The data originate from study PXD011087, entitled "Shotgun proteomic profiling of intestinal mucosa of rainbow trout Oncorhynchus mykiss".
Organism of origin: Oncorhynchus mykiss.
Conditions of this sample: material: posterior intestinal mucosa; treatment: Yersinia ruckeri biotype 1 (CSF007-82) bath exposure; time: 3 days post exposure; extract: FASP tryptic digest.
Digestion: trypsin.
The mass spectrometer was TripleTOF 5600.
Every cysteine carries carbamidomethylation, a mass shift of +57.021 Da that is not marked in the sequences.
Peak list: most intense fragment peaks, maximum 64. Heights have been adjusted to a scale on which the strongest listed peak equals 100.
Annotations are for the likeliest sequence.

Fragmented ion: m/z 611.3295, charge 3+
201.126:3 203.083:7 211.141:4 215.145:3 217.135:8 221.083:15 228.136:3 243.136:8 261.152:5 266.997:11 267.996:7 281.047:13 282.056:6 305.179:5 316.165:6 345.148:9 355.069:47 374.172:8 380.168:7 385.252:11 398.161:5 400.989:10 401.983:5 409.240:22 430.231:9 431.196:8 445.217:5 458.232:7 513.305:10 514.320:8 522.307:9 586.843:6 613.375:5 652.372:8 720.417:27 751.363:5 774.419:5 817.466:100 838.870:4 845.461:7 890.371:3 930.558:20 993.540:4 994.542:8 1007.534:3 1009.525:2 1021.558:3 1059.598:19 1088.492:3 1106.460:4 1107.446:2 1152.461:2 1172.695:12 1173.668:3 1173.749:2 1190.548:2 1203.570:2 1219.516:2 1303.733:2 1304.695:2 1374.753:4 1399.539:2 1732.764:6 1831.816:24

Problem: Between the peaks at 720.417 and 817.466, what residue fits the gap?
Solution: The separation is 97.049, consistent with proline (P) at residue mass 97.053.

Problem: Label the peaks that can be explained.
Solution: 385.252 is y3; 522.307 is y4; 720.417 is y6; 817.466 is y7; 409.240 is y7^2+; 930.558 is y8; 1059.598 is y9; 1172.695 is y10; 586.843 is y10^2+; 1303.733 is y11; 652.372 is y11^2+; 1374.753 is y12; 845.461 is y15^2+; 458.232 is b5; 430.231 is a5; 243.136 is int(IE); 431.196 is int(DIAM); 445.217 is int(AMIE)

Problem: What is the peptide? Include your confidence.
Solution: AASDIAMIELPPTHPIR (99%)

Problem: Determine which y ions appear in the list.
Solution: y3, y4, y6, y7, y8, y9, y10, y11, y12 and y15.

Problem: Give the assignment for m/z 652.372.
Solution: The annotation at m/z 652.372 is y11^2+, which stands for the last 11 residues (MIELPPTHPIR), charge 2+.